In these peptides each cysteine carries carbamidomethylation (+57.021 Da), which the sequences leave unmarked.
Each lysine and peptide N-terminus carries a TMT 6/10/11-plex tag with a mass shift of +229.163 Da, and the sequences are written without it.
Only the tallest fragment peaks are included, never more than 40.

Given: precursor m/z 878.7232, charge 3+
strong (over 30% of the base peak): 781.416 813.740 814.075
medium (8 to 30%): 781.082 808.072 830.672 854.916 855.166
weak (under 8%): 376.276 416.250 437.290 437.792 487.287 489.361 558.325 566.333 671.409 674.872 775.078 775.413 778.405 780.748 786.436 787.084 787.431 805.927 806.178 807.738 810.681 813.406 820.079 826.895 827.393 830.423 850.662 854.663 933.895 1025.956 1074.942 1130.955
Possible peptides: {"WAAIDS(+79.97)S(+79.97)SS(+79.97)EEEERVIK": "25%", "WAAIDS(+79.97)SS(+79.97)S(+79.97)EEEERVIK": "25%", "WAAIDS(+79.97)S(+79.97)S(+79.97)SEEEERVIK": "25%", "WAAIDSS(+79.97)S(+79.97)S(+79.97)EEEERVIK": "10%"}
Same sequence; the site is what is uncertain.
Source protein: Eukaryotic translation initiation factor 3 subunit C (PF3D7_1206200, Q8I5Y3)
Taxon: Plasmodium falciparum
Matched peaks, assuming the first: y1 = 376.276 | y2 = 489.361 | y5^2 = 437.290 | y7^2 = 566.333 | b1 = 416.250 | b2 = 487.287 | b3 = 558.325 | b4 = 671.409 | b5 = 786.436 | y5^2 isotope = 437.792

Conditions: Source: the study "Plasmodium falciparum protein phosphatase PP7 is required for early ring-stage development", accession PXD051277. Biological source: Plasmodium falciparum 3D7. Recorded for this sample: strain: 3D7 DiCre PP7-HA:loxP; material: schizonts (saponin-lysed parasite pellet); medium: RPMI 1640 with Albumax II in human erythrocytes; extract: SMOAC phosphopeptide enrichment, basic reversed-phase fractionation; tmt channels: vehicle (DMSO) vs rapamycin-induced PP7 disruption, 5 each; fraction: fraction 4. Digestion enzyme: trypsin. Instrument and fragmentation method: Orbitrap Eclipse, CID.